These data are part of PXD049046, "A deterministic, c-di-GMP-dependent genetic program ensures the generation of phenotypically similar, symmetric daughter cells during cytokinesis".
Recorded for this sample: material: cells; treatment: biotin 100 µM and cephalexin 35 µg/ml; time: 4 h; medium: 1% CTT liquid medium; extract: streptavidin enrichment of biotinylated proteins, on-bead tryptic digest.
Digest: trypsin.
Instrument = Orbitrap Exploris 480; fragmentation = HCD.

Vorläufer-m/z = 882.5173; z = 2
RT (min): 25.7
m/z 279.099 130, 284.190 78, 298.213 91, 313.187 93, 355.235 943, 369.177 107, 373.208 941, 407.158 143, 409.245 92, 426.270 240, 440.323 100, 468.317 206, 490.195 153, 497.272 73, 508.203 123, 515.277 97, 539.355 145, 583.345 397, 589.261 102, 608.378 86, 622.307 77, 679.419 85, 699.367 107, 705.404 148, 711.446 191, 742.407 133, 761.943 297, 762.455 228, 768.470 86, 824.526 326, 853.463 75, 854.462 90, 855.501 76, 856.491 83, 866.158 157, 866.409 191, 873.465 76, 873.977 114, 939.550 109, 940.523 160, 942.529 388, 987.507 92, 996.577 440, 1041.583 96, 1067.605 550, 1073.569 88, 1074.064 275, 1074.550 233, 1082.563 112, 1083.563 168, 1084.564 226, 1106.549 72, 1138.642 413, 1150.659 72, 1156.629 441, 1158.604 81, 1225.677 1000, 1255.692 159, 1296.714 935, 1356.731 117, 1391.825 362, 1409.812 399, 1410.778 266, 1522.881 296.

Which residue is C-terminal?
That is lysine (K).

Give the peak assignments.
y12 = 1225.677 | b3 = 355.235 | y3 = 373.208 | y13 = 1296.714 | y10 = 1067.605 | y9 = 996.577 | y11 = 1138.642 | y14 = 1409.812 | y5 = 583.345 | b14 = 1391.825 | y7 = 824.526 | y15++ = 761.943 | y15 = 1522.881 | QLLA internal = 426.270 | b4 = 468.317 | y6 = 711.446 | b10 = 940.523 | y14++ = 705.404 | b5 = 539.355 | y8 = 939.550 | a4 = 440.323 | LLA internal = 298.213 | b6-H2O = 608.378 | b8 = 768.470 | b7-H2O = 679.419

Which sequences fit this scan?
LQLLASAAGDIKPIPEK (0.99)
Looks chimeric with: YDQTVDVSINLGVDPK/2 at m/z 881.94, with b2 = 279.099 | b3 = 407.158 | b4 = 508.203 | y7 = 742.407 | y9 = 942.529 | y11 = 1156.629 | y12 = 1255.692 | y13 = 1356.731